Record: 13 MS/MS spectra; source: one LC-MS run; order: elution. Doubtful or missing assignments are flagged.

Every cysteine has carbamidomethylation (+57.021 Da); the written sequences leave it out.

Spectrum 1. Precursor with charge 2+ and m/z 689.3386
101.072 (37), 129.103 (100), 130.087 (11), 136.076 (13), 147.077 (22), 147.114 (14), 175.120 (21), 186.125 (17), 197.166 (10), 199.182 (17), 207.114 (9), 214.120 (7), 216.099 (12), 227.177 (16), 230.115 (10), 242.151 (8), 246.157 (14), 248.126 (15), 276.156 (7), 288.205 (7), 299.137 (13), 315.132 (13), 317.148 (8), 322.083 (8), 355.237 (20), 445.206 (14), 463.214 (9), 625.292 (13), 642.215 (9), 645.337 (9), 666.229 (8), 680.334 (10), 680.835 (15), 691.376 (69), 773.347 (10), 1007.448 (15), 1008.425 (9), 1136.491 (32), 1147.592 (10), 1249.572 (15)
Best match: not identified

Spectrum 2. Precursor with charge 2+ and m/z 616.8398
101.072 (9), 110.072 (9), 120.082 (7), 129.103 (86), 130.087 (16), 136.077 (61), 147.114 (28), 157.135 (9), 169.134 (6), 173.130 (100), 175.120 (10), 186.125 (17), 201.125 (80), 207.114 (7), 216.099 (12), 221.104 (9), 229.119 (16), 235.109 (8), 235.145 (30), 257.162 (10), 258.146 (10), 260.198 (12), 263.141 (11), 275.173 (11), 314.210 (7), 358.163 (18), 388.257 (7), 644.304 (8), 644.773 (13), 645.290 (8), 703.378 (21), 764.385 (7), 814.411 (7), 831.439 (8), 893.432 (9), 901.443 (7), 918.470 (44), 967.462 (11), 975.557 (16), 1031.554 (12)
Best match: SLISQSNNIQK as its M+1 isotope
Confidence in the match: very strong
Fragment ions:
101.072 9 imm Q
110.072 9 n/a
120.082 7 n/a
129.103 86 y1-H2O
130.087 16 y1-NH3
136.077 61 n/a
147.114 28 y1
157.135 9 n/a
169.134 6 n/a
173.130 100 a2
175.120 10 n/a
186.125 17 n/a
201.125 80 b2
207.114 7 n/a
216.099 12 int. SQ
221.104 9 n/a
229.119 16 n/a
235.109 8 n/a
235.145 30 n/a
257.162 10 y2-H2O
258.146 10 y2-NH3
260.198 12 n/a
263.141 11 n/a
275.173 11 y2
314.210 7 b3
358.163 18 n/a
388.257 7 y3
644.304 8 n/a
644.773 13 n/a
645.290 8 n/a
703.378 21 y6
764.385 7 n/a
814.411 7 y7-NH3
831.439 8 y7
893.432 9 n/a
901.443 7 y8-NH3
918.470 44 y8
967.462 11 n/a
975.557 16 n/a
1031.554 12 y9

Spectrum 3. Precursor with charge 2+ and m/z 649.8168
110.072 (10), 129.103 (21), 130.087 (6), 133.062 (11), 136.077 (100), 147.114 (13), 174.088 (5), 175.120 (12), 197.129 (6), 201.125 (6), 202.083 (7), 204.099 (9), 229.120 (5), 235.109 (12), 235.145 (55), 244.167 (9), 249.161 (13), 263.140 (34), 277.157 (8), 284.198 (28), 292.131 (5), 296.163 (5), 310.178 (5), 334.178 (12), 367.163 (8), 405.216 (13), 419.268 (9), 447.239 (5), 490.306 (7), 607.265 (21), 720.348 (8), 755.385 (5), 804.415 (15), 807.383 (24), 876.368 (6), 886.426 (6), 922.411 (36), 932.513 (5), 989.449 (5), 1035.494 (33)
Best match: VYLDSICSQGR as its M+1 isotope
Confidence in the match: very strong
Fragment ions:
110.072 10 n/a
129.103 21 n/a
130.087 6 n/a
133.062 11 n/a
136.077 100 imm Y
147.114 13 n/a
174.088 5 n/a
175.120 12 y1
197.129 6 n/a
201.125 6 int. SI
202.083 7 n/a
204.099 9 n/a
229.120 5 int. LD
235.109 12 n/a
235.145 55 a2
244.167 9 n/a
249.161 13 int. YL-CO
263.140 34 b2
277.157 8 int. YL
284.198 28 n/a
292.131 5 n/a
296.163 5 n/a
310.178 5 n/a
334.178 12 n/a
367.163 8 n/a
405.216 13 n/a
419.268 9 n/a
447.239 5 n/a
490.306 7 n/a
607.265 21 y5
720.348 8 y6
755.385 5 n/a
804.415 15 n/a
807.383 24 y7
876.368 6 n/a
886.426 6 n/a
922.411 36 y8
932.513 5 n/a
989.449 5 n/a
1035.494 33 y9

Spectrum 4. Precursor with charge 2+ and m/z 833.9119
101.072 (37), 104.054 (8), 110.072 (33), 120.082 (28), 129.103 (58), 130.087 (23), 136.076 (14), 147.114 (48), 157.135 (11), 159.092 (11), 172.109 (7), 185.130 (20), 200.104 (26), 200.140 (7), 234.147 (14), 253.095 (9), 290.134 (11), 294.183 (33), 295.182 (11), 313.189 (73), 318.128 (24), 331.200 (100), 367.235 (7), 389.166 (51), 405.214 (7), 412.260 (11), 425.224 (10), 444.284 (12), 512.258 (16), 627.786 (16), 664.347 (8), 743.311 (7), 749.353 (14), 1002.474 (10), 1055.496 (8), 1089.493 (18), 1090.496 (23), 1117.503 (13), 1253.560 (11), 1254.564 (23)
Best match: IAQVHDYNNVSMFK as its M+1 isotope
Confidence in the match: very strong
Fragment ions:
101.072 37 imm Q
104.054 8 imm M
110.072 33 imm H
120.082 28 imm F
129.103 58 y1-H2O
130.087 23 y1-NH3
136.076 14 imm Y
147.114 48 y1
157.135 11 a2
159.092 11 n/a
172.109 7 int. AQ-CO
185.130 20 b2
200.104 26 int. AQ
200.140 7 n/a
234.147 14 n/a
253.095 9 int. HD
290.134 11 n/a
294.183 33 y2
295.182 11 b3-H2O
313.189 73 b3
318.128 24 n/a
331.200 100 n/a
367.235 7 n/a
389.166 51 n/a
405.214 7 n/a
412.260 11 b4
425.224 10 y3
444.284 12 n/a
512.258 16 y4
627.786 16 y10++
664.347 8 b6
743.311 7 n/a
749.353 14 n/a
1002.474 10 y8
1055.496 8 b9
1089.493 18 n/a
1090.496 23 n/a
1117.503 13 y9
1253.560 11 n/a
1254.564 23 y10

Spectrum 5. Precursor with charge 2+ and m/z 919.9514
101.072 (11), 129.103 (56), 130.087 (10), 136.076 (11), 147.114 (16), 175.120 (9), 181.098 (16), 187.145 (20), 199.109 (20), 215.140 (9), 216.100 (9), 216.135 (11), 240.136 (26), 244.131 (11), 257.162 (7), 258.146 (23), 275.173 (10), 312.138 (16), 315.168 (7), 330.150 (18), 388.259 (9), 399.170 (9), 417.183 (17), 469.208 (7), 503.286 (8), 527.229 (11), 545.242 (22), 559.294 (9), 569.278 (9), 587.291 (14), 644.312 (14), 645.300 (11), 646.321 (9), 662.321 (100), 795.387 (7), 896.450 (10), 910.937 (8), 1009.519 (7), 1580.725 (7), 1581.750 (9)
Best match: EKGGDLNDLTYEDLQK as its M+1 isotope
Confidence in the match: very strong
Fragment ions:
101.072 11 imm Q
129.103 56 y1-H2O
130.087 10 y1-NH3
136.076 11 imm Y
147.114 16 y1
175.120 9 n/a
181.098 16 n/a
187.145 20 n/a
199.109 20 n/a
215.140 9 n/a
216.100 9 n/a
216.135 11 n/a
240.136 26 b2-H2O
244.131 11 n/a
257.162 7 y2-H2O
258.146 23 b2
275.173 10 y2
312.138 16 n/a
315.168 7 b3
330.150 18 n/a
388.259 9 y3
399.170 9 n/a
417.183 17 n/a
469.208 7 b5-H2O
503.286 8 y4
527.229 11 n/a
545.242 22 n/a
559.294 9 n/a
569.278 9 n/a
587.291 14 n/a
644.312 14 n/a
645.300 11 n/a
646.321 9 n/a
662.321 100 n/a
795.387 7 y6
896.450 10 y7
910.937 8 precursor-NH3++
1009.519 7 y8
1580.725 7 n/a
1581.750 9 n/a

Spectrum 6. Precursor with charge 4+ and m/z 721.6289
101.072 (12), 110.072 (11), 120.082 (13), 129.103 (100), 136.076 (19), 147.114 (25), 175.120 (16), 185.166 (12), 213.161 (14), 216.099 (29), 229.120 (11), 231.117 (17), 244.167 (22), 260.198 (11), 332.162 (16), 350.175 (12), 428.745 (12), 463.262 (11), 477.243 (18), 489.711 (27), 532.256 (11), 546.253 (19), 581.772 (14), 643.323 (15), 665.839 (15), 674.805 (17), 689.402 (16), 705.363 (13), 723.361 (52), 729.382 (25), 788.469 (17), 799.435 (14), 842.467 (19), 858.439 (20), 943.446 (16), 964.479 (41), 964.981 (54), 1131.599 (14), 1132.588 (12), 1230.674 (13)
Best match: LKSEAAEIIPDHRPPQDWPQQGEIK as its M+1 isotope
Confidence in the match: strong
Fragment ions:
101.072 12 imm Q
110.072 11 imm H
120.082 13 n/a
129.103 100 y1-H2O
136.076 19 n/a
147.114 25 y1
175.120 16 n/a
185.166 12 n/a
213.161 14 n/a
216.099 29 n/a
229.120 11 n/a
231.117 17 n/a
244.167 22 n/a
260.198 11 y2
332.162 16 n/a
350.175 12 n/a
428.745 12 n/a
463.262 11 n/a
477.243 18 n/a
489.711 27 n/a
532.256 11 n/a
546.253 19 n/a
581.772 14 n/a
643.323 15 y16+++
665.839 15 n/a
674.805 17 n/a
689.402 16 n/a
705.363 13 n/a
723.361 52 n/a
729.382 25 b7
788.469 17 n/a
799.435 14 y7
842.467 19 b8
858.439 20 y14++
943.446 16 n/a
964.479 41 y16++
964.981 54 y16++ isotope
1131.599 14 n/a
1132.588 12 n/a
1230.674 13 n/a

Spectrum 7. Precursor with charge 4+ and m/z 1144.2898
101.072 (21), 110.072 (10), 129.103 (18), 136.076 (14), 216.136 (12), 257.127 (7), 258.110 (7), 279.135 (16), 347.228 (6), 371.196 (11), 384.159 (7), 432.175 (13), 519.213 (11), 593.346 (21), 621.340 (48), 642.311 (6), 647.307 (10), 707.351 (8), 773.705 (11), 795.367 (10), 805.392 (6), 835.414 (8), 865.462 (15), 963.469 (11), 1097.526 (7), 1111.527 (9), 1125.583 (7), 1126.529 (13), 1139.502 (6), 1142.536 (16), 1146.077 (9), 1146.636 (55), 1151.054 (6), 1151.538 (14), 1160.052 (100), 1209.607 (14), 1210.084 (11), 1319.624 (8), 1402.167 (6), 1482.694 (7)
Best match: SSQESKPPQQQQQQYYGYVPPDEIQDLDDQANQQHQSLK as its M+1 isotope
Confidence in the match: weak
Fragment ions:
101.072 21 imm Q
110.072 10 imm H
129.103 18 y1-H2O
136.076 14 imm Y
216.136 12 n/a
257.127 7 n/a
258.110 7 n/a
279.135 16 n/a
347.228 6 y3
371.196 11 int. EIQ
384.159 7 int. YYG
432.175 13 b4
519.213 11 b5
593.346 21 n/a
621.340 48 n/a
642.311 6 n/a
647.307 10 b6
707.351 8 int. PPQQQQ
773.705 11 y20+++
795.367 10 n/a
805.392 6 b14++
835.414 8 n/a
865.462 15 n/a
963.469 11 n/a
1097.526 7 b10
1111.527 9 y19++
1125.583 7 n/a
1126.529 13 n/a
1139.502 6 n/a
1142.536 16 n/a
1146.077 9 n/a
1146.636 55 n/a
1151.054 6 y20-H2O++
1151.538 14 y20-NH3++
1160.052 100 y20++
1209.607 14 y21++
1210.084 11 n/a
1319.624 8 y23++
1402.167 6 n/a
1482.694 7 y25++

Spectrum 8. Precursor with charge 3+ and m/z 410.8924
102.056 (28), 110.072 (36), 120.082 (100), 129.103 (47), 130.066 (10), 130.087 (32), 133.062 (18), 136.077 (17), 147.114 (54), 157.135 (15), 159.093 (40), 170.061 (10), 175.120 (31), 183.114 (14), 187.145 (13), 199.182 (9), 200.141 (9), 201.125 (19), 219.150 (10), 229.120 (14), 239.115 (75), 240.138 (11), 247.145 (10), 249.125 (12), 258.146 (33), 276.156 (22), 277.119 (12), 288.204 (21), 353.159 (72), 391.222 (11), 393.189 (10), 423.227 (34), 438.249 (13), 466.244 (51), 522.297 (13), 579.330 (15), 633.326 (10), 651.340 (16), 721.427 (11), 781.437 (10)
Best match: THNLLEVFEK as its M+1 isotope
Confidence in the match: very strong
Fragment ions:
102.056 28 imm E
110.072 36 imm H
120.082 100 imm F
129.103 47 y1-H2O
130.066 10 n/a
130.087 32 y1-NH3
133.062 18 n/a
136.077 17 n/a
147.114 54 y1
157.135 15 n/a
159.093 40 n/a
170.061 10 n/a
175.120 31 n/a
183.114 14 n/a
187.145 13 n/a
199.182 9 n/a
200.141 9 n/a
201.125 19 int. EV-CO
219.150 10 int. VF-CO
229.120 14 int. EV
239.115 75 b2
240.138 11 n/a
247.145 10 int. VF
249.125 12 int. FE-CO
258.146 33 y2-H2O
276.156 22 y2
277.119 12 int. FE
288.204 21 n/a
353.159 72 b3
391.222 11 n/a
393.189 10 n/a
423.227 34 y3
438.249 13 a4
466.244 51 b4
522.297 13 y4
579.330 15 b5
633.326 10 y5-H2O
651.340 16 y5
721.427 11 n/a
781.437 10 n/a

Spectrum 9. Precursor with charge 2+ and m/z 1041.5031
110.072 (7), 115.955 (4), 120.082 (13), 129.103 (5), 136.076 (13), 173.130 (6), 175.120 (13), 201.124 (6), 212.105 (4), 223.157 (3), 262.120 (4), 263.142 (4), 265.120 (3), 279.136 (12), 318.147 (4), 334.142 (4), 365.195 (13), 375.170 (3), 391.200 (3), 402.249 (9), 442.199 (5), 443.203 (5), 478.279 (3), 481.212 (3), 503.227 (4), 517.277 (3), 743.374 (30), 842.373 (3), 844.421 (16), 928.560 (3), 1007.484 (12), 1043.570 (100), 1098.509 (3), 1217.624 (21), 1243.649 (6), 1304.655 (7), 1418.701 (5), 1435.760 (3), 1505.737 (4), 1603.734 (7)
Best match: SIFNNSNSPIYTPEDNIR as its M+1 isotope
Confidence in the match: weak
Also possible: SIFNN[+0.9840]SNSPIYTPEDNIR, very weak; SIFN[+0.9840]NSNSPIYTPEDNIR, very weak
Either deamidation, or the instrument picked a heavier isotope.
Fragment ions for the leading candidate:
110.072 7 n/a
115.955 4 n/a
120.082 13 imm F
129.103 5 n/a
136.076 13 imm Y
173.130 6 a2
175.120 13 y1
201.124 6 b2
212.105 4 n/a
223.157 3 n/a
262.120 4 int. FN
263.142 4 n/a
265.120 3 int. YT
279.136 12 n/a
318.147 4 n/a
334.142 4 n/a
365.195 13 n/a
375.170 3 n/a
391.200 3 n/a
402.249 9 y3
442.199 5 n/a
443.203 5 n/a
478.279 3 n/a
481.212 3 n/a
503.227 4 n/a
517.277 3 y4
743.374 30 y6
842.373 3 n/a
844.421 16 y7
928.560 3 n/a
1007.484 12 y8
1043.570 100 n/a
1098.509 3 n/a
1217.624 21 y10
1243.649 6 n/a
1304.655 7 y11
1418.701 5 y12
1435.760 3 n/a
1505.737 4 y13
1603.734 7 n/a

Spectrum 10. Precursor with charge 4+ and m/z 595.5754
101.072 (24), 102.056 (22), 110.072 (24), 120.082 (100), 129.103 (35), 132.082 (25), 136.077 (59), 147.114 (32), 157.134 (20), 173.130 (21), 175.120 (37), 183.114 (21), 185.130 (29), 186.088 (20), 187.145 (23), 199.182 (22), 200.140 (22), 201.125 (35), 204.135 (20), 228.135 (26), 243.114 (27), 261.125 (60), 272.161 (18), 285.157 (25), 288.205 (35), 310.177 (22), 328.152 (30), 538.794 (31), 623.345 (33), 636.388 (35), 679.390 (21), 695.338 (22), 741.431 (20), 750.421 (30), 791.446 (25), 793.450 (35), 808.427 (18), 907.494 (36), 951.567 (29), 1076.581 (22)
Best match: VSIATIVANSSTASPEDVPHVVGK as its M+1 isotope
Confidence in the match: weak
Fragment ions:
101.072 24 n/a
102.056 22 imm E
110.072 24 imm H
120.082 100 n/a
129.103 35 y1-H2O
132.082 25 n/a
136.077 59 n/a
147.114 32 y1
157.134 20 n/a
173.130 21 n/a
175.120 37 n/a
183.114 21 n/a
185.130 29 n/a
186.088 20 n/a
187.145 23 n/a
199.182 22 n/a
200.140 22 n/a
201.125 35 n/a
204.135 20 y2
228.135 26 n/a
243.114 27 n/a
261.125 60 n/a
272.161 18 n/a
285.157 25 n/a
288.205 35 n/a
310.177 22 n/a
328.152 30 n/a
538.794 31 y10++
623.345 33 n/a
636.388 35 y6
679.390 21 n/a
695.338 22 n/a
741.431 20 n/a
750.421 30 n/a
791.446 25 n/a
793.450 35 n/a
808.427 18 n/a
907.494 36 n/a
951.567 29 n/a
1076.581 22 y10

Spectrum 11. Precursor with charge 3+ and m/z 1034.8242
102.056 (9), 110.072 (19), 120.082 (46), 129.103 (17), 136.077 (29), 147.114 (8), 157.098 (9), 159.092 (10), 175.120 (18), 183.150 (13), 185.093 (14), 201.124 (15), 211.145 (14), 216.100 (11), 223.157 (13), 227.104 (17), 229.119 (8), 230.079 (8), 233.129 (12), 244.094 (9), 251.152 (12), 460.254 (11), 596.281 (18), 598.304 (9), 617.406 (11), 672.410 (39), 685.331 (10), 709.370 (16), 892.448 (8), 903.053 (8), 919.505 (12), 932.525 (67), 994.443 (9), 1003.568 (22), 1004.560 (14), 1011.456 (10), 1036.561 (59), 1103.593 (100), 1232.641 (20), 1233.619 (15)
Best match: FVYNDAPEVDEESGEFGIPSPILSGNYR as its M+1 isotope
Confidence in the match: weak
Fragment ions:
102.056 9 imm E
110.072 19 n/a
120.082 46 imm F
129.103 17 n/a
136.077 29 imm Y
147.114 8 n/a
157.098 9 n/a
159.092 10 n/a
175.120 18 y1
183.150 13 n/a
185.093 14 n/a
201.124 15 n/a
211.145 14 n/a
216.100 11 n/a
223.157 13 n/a
227.104 17 n/a
229.119 8 n/a
230.079 8 n/a
233.129 12 n/a
244.094 9 n/a
251.152 12 n/a
460.254 11 y8++
596.281 18 y5
598.304 9 n/a
617.406 11 n/a
672.410 39 n/a
685.331 10 n/a
709.370 16 y6
892.448 8 n/a
903.053 8 n/a
919.505 12 y8
932.525 67 n/a
994.443 9 n/a
1003.568 22 n/a
1004.560 14 n/a
1011.456 10 n/a
1036.561 59 n/a
1103.593 100 y10
1232.641 20 n/a
1233.619 15 n/a

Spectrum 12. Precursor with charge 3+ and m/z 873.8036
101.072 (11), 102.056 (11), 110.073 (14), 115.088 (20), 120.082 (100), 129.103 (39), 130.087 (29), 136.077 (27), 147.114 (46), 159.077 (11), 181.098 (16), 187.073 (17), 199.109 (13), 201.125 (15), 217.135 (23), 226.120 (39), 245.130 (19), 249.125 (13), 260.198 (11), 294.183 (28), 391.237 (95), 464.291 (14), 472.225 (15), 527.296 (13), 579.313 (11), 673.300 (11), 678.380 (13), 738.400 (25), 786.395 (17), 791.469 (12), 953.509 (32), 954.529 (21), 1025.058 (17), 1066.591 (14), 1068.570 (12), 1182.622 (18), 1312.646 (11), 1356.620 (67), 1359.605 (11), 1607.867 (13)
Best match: LGCNVEIPQPTLINNYLVDGFIK as its M+2 isotope
Confidence in the match: very strong
Fragment ions:
101.072 11 imm Q
102.056 11 imm E
110.073 14 n/a
115.088 20 n/a
120.082 100 imm F
129.103 39 y1-H2O
130.087 29 y1-NH3
136.077 27 imm Y
147.114 46 y1
159.077 11 n/a
181.098 16 n/a
187.073 17 n/a
199.109 13 n/a
201.125 15 n/a
217.135 23 n/a
226.120 39 n/a
245.130 19 n/a
249.125 13 n/a
260.198 11 y2
294.183 28 n/a
391.237 95 n/a
464.291 14 y4
472.225 15 n/a
527.296 13 n/a
579.313 11 y5
673.300 11 b6
678.380 13 y6
738.400 25 n/a
786.395 17 b7
791.469 12 y7
953.509 32 n/a
954.529 21 y8
1025.058 17 n/a
1066.591 14 n/a
1068.570 12 y9
1182.622 18 y10
1312.646 11 n/a
1356.620 67 n/a
1359.605 11 n/a
1607.867 13 n/a

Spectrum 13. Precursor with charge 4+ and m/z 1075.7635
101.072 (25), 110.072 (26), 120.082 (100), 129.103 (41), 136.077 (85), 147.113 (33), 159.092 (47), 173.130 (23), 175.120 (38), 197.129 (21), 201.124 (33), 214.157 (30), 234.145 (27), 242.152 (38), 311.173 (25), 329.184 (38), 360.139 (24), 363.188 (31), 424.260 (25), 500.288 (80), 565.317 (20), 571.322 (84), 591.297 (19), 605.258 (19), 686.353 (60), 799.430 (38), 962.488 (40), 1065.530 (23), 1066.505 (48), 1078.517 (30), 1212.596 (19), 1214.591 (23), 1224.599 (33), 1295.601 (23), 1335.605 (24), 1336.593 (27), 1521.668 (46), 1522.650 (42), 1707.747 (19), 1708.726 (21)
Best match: TNHLVTVENGFPGFGVGSEICAQIMESEAFDYLDAPVER as its M+1 isotope
Confidence in the match: strong
Fragment ions:
101.072 25 imm Q
110.072 26 imm H
120.082 100 imm F
129.103 41 n/a
136.077 85 imm Y
147.113 33 n/a
159.092 47 n/a
173.130 23 int. VT-CO
175.120 38 y1
197.129 21 int. PV
201.124 33 int. VT
214.157 30 int. QI-CO
234.145 27 n/a
242.152 38 int. QI
311.173 25 n/a
329.184 38 n/a
360.139 24 n/a
363.188 31 n/a
424.260 25 n/a
500.288 80 y4
565.317 20 b5
571.322 84 y5
591.297 19 n/a
605.258 19 n/a
686.353 60 y6
799.430 38 y7
962.488 40 y8
1065.530 23 b10
1066.505 48 n/a
1078.517 30 n/a
1212.596 19 b11
1214.591 23 n/a
1224.599 33 y10
1295.601 23 y11
1335.605 24 n/a
1336.593 27 n/a
1521.668 46 n/a
1522.650 42 n/a
1707.747 19 n/a
1708.726 21 n/a

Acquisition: In terms of species, the sample is from Candida albicans. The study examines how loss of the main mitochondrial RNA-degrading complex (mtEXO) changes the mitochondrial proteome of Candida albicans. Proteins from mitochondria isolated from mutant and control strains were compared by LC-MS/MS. Sample details: material: isolated mitochondria; extract: FASP trypsin digest. Enzyme: trypsin. Peptides were fragmented with HCD and the spectra were recorded on LTQ Orbitrap Elite.